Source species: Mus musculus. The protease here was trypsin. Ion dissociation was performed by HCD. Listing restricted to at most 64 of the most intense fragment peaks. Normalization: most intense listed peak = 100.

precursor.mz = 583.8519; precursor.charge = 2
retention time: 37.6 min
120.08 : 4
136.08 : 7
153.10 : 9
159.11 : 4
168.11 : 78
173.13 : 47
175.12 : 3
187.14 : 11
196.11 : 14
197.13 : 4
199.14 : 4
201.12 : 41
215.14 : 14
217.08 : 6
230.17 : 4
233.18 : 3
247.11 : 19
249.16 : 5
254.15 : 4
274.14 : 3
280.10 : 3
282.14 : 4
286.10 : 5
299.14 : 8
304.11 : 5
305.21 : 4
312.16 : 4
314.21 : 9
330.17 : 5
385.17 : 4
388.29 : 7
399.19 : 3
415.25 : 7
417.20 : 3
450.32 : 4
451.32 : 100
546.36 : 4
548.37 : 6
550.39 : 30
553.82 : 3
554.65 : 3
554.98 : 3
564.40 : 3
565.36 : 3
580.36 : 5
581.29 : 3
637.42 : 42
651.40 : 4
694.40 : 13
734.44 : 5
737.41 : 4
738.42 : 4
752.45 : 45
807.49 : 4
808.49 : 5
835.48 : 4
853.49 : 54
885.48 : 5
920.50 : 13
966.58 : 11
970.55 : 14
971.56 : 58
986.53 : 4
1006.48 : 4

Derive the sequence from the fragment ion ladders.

The precursor is at m/z 583.8519, its charge is 2+, and its neutral mass is 1165.689 Da.

The y ions, taken from the C-terminus, build up from water plus a proton (19.018):
y1 451.32: +432.30 = K(+304.21)
y2 550.39: +99.07 = V
y3 637.42: +87.03 = S
y4 752.45: +115.03 = D
y5 853.49: +101.04 = T
y6 966.58: +113.09 = L/I
Last y ion to MH+: 200.12 = perhaps L/I + S, or T + V (order unknown)

b-ion series, N-terminus onward, starting at 1.007 (a proton):
b2 201.12: +200.11 = perhaps L/I + S, or T + V (order unknown)
b3 314.21: +113.09 = L/I
b4 415.25: +101.04 = T

These singly charged ions give only part of the sequence: [200.11 Da]LTDSVK[+304.2071]. I and L are not distinguished.

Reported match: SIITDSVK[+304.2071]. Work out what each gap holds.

- SI: calculated 200.116, observed 200.11
Peptide mass: 1165.688 Da (calculated).

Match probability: 99%
Annotated peaks: 173.13 a(2); 187.14 int(IT-CO); 197.13 int(IT-H2O); 201.12 b(2); 215.14 int(IT); 217.08 int(TD); 286.10 int(TDS-H2O); 304.11 int(TDS); 305.21 intact tag; 312.16 int(ITD-H2O); 314.21 b(3); 330.17 int(ITD); 415.25 b(4); 417.20 int(ITDS); 451.32 y(1); 550.39 y(2); 637.42 y(3); 734.44 y(4)-H2O; 752.45 y(4); 835.48 y(5)-H2O; 853.49 y(5); 966.58 y(6)